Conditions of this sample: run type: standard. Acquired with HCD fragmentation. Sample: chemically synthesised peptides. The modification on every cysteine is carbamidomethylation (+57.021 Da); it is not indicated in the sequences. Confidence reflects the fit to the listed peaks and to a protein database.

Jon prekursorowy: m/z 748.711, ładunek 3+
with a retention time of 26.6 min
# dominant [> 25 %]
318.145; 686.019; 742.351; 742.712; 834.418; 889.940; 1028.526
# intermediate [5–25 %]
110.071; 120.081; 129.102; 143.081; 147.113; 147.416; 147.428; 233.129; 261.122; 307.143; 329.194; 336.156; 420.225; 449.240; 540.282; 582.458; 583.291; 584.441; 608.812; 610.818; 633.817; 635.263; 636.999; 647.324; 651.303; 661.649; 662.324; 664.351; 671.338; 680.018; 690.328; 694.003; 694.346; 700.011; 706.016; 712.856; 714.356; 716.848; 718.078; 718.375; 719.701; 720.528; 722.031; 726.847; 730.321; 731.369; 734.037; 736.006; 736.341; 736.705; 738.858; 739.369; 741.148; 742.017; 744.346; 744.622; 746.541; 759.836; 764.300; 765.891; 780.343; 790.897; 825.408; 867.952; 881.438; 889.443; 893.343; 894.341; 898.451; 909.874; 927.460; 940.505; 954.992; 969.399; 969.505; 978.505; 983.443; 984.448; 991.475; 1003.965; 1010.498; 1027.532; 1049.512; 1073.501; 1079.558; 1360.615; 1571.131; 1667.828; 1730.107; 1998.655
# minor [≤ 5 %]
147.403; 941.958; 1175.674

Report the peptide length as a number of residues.
A total of 19 residues.

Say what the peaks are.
[(110.071, "H immonium"), (120.081, "F immonium"), (129.102, "y1-18"), (147.113, "y1"), (307.143, "y2"), (318.145, "b3-18"), (336.156, "b3"), (420.225, "y3"), (449.240, "b4"), (540.282, "y9^2"), (583.291, "b10^2"), (608.812, "y10^2"), (633.817, "b11^2"), (636.999, "y16^3"), (647.324, "y5-17"), (662.324, "b12^2"), (664.351, "y5"), (686.019, "y17^3"), (714.356, "b6"), (719.701, "y18^3"), (726.847, "b13^2"), (742.712, "precursor-18^3"), (765.891, "y13^2"), (790.897, "b14^2"), (825.408, "y14-18^2"), (834.418, "y14^2"), (889.443, "y15-18^2"), (889.940, "y15-17^2"), (898.451, "y15^2"), (927.460, "b8"), (954.992, "y16^2"), (969.505, "b17^2"), (978.505, "y8"), (1010.498, "b9-18"), (1028.526, "b9"), (1049.512, "b18^2"), (1079.558, "y9"), (1667.828, "y14")]

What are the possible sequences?
STFIQHNVTHTGEKPFLCK (confidence 0.99)